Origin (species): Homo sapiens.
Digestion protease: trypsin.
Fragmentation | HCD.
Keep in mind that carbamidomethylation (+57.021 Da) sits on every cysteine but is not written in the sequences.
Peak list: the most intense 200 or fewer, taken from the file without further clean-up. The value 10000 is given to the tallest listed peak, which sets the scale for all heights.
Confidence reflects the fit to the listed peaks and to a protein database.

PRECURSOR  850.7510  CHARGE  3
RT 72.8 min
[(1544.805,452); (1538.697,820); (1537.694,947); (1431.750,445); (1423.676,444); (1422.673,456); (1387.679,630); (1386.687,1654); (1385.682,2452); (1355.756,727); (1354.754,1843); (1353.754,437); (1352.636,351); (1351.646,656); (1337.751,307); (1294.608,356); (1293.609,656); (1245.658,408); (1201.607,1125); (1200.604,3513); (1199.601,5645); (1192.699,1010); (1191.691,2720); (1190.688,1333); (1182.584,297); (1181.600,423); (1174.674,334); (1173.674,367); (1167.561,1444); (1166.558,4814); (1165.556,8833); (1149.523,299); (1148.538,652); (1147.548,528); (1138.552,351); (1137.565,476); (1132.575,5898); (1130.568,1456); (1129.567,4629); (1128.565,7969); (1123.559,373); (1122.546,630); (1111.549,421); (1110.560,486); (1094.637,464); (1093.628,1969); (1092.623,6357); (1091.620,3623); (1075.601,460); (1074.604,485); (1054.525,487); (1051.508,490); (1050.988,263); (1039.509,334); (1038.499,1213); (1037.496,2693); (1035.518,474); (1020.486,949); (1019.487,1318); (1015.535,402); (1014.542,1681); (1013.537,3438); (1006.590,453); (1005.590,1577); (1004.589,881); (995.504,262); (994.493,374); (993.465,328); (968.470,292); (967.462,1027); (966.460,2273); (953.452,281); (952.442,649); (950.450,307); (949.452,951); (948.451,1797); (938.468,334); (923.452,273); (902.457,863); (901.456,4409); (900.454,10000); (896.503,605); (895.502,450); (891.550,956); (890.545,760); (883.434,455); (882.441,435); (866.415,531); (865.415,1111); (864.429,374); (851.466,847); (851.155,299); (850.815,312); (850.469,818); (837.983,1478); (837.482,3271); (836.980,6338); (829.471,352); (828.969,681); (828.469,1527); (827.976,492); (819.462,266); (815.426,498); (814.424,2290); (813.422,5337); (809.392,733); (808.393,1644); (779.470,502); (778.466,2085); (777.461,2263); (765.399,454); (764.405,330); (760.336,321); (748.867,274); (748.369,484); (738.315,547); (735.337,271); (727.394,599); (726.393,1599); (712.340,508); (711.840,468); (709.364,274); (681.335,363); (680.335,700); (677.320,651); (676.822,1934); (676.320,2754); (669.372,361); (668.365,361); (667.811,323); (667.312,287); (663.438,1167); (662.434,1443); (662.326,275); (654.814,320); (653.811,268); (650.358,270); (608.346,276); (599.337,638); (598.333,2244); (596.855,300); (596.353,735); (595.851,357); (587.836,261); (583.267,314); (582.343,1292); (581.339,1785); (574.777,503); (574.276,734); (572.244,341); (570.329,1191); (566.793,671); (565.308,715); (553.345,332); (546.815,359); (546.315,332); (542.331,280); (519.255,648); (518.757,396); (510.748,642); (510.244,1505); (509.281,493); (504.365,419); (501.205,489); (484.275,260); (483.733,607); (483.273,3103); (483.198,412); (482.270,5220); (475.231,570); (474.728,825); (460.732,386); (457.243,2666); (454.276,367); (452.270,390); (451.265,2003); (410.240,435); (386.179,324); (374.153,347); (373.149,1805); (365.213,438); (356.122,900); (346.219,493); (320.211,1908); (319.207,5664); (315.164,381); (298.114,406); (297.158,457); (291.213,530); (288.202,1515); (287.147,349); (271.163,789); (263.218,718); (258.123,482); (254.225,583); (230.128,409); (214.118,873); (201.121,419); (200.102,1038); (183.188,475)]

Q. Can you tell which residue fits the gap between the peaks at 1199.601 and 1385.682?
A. Spacing 186.081 -> tryptophan (W), residue mass 186.079.

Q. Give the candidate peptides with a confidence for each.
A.
* [+43.0058]-AVTLHDQGTAQWADLSSQFYLR - 99%

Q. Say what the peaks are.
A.
internal-AQ: 200.102
internal-VT: 201.121
b(2): 214.118
internal-WA-28: 230.128
internal-WA: 258.123
y(2): 288.202
b(3)-18: 297.158
b(3): 315.164
internal-WAD: 373.149
internal-WAD+i: 374.153
internal-AQW: 386.179
b(4)-18: 410.240
y(3): 451.265
y(3)+i: 452.270
b(9)-18(2+): 474.728
b(9)-18(2+)+i: 475.231
b(9)(2+): 483.733
internal-QWAD: 501.205
b(10)-18(2+): 510.244
b(10)-18(2+)+i: 510.748
b(10)(2+): 519.255
b(5): 565.308
b(11)-18(2+): 574.276
b(11)-18(2+)+i: 574.777
y(4): 598.333
y(4)+i: 599.337
b(6)-18: 662.326
b(12)-18(2+): 667.312
b(12)-17(2+): 667.811
b(12)(2+): 676.320
b(12)(2+)+i: 676.822
b(12)(2+)+2i: 677.320
b(6): 680.335
b(6)+i: 681.335
y(5)-17: 709.364
b(13)(2+): 711.840
b(13)(2+)+i: 712.340
y(5): 726.393
y(5)+i: 727.394
y(12)-18(2+): 748.369
y(12)-18(2+)+i: 748.867
b(7): 808.393
b(7)+i: 809.392
y(6): 813.422
y(6)+i: 814.424
y(6)+2i: 815.426
b(8): 865.415
b(8)+i: 866.415
y(7)-18: 882.441
y(7)-17: 883.434
y(7): 900.454
y(7)+i: 901.456
y(7)+2i: 902.457
a(9): 938.468
b(9)-18: 948.451
b(9)-18+i: 949.452
b(9)-18+2i: 950.450
b(9): 966.460
b(9)+i: 967.462
b(9)+2i: 968.470
y(17)(2+): 993.465
y(8): 1013.537
y(8)+i: 1014.542
b(10)-18: 1019.487
b(10)-18+i: 1020.486
b(10): 1037.496
b(10)+i: 1038.499
b(10)+2i: 1039.509
y(9)-18: 1110.560
y(9)-17: 1111.549
y(9): 1128.565
y(9)+i: 1129.567
y(9)+2i: 1130.568
a(11): 1137.565
b(11)-18: 1147.548
b(11)-17: 1148.538
b(11): 1165.556
b(11)+i: 1166.558
b(11)+2i: 1167.561
y(10)-18: 1181.600
y(10)-17: 1182.584
y(10): 1199.601
y(10)+i: 1200.604
y(10)+2i: 1201.607
b(12): 1351.646
y(11): 1385.682
y(11)+i: 1386.687
y(11)+2i: 1387.679
b(13): 1422.673
b(13)+i: 1423.676
b(14): 1537.694
b(14)+i: 1538.697